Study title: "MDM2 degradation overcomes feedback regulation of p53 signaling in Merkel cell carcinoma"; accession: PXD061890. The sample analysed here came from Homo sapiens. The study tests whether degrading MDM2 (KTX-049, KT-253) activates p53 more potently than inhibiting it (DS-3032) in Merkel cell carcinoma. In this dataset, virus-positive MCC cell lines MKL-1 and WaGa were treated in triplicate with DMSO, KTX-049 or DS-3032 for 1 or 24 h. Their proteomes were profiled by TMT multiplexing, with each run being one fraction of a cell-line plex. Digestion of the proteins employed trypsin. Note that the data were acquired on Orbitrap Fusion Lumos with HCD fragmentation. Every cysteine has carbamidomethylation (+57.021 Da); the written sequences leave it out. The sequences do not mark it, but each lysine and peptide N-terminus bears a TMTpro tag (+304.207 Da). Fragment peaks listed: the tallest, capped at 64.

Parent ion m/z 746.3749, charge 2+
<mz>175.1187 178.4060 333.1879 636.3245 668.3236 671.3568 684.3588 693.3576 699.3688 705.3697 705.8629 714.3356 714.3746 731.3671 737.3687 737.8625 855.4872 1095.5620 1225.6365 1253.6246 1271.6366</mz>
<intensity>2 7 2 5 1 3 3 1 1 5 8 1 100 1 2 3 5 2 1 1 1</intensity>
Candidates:
- LQESVM(ox)EASR and a sodium ion in place of a proton (+21.982 Da), position not fixed by the fragments (40%)
- anything else (60%)
Measured neutral mass: 1490.735 Da
What each peak is:
| m/z | ion |
|---|---|
| 175.1187 | y1 |
| 333.1879 | y3 |
| 714.3746 | prec-CH4SO²⁺ |
| 731.3671 | y7-CH4SO |
| 737.3687 | prec-H2O²⁺ |
| 737.8625 | prec-NH3²⁺ |
| 1095.5620 | b7-CH4SO |
| 1253.6246 | b9-CH4SO |